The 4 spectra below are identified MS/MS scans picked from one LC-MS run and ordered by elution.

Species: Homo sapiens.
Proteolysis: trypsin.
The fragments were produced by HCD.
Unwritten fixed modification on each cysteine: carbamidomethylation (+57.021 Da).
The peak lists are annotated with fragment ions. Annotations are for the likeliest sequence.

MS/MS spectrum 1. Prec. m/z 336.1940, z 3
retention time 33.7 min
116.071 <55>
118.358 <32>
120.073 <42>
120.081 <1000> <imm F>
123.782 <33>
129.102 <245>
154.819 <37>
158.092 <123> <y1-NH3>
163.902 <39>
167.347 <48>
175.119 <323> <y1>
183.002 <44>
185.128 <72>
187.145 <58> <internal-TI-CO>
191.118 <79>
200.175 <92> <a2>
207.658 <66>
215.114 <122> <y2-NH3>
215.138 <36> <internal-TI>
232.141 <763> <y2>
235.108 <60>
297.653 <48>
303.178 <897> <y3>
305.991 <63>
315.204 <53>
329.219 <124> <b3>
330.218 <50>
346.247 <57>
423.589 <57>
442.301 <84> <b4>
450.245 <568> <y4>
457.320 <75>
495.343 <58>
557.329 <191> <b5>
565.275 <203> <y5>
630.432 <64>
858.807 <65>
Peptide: KVTIDFAGR - 0.99

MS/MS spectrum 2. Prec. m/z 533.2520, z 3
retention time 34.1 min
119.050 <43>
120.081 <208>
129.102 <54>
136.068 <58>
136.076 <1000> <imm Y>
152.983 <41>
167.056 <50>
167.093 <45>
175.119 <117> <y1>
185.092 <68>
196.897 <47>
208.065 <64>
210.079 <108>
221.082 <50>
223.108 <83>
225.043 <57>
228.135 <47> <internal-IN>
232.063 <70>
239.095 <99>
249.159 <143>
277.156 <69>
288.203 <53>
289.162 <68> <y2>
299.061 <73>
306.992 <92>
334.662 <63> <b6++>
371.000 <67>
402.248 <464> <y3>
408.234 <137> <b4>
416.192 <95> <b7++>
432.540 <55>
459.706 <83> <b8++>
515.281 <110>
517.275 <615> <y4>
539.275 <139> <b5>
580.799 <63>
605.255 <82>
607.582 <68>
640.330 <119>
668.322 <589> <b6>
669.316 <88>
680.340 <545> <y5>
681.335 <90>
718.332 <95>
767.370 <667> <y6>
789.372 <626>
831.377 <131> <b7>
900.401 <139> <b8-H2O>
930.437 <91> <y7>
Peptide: RPPGMEYSYDINR - 0.99

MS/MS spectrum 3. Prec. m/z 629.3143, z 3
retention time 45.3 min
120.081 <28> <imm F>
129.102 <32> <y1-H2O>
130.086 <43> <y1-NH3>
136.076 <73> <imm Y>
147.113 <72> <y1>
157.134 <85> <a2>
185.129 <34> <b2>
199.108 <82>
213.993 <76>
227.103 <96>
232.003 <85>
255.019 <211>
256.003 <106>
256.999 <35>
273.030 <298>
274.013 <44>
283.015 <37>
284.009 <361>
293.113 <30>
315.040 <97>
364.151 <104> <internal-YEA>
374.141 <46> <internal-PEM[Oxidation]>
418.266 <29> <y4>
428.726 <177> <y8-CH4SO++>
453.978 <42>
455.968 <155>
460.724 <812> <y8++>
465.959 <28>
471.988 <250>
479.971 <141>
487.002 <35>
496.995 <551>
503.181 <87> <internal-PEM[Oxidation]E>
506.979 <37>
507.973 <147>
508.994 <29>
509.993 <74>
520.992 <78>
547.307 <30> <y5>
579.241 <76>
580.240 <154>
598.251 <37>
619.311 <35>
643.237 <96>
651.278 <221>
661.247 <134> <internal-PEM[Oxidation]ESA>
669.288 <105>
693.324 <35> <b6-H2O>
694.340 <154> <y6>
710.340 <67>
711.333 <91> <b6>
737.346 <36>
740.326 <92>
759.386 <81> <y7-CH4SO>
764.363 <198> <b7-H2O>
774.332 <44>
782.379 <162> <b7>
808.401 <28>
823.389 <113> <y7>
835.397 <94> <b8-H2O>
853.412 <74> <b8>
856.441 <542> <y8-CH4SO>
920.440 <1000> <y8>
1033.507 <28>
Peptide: LASFYEAAIPEM[Oxidation]ESAIK - 0.99

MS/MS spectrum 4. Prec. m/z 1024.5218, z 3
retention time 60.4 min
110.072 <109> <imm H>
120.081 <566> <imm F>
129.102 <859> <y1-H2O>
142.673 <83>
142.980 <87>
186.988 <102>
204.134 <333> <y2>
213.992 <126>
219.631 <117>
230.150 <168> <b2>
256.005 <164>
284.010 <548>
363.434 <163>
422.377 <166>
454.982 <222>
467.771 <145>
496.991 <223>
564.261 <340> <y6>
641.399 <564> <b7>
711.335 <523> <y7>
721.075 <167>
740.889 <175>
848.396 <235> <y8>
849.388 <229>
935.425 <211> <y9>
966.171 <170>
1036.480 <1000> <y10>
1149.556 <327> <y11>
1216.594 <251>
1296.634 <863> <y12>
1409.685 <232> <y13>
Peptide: TKGALGISFTFFGTSFLFITSHFTSGDGK - 0.90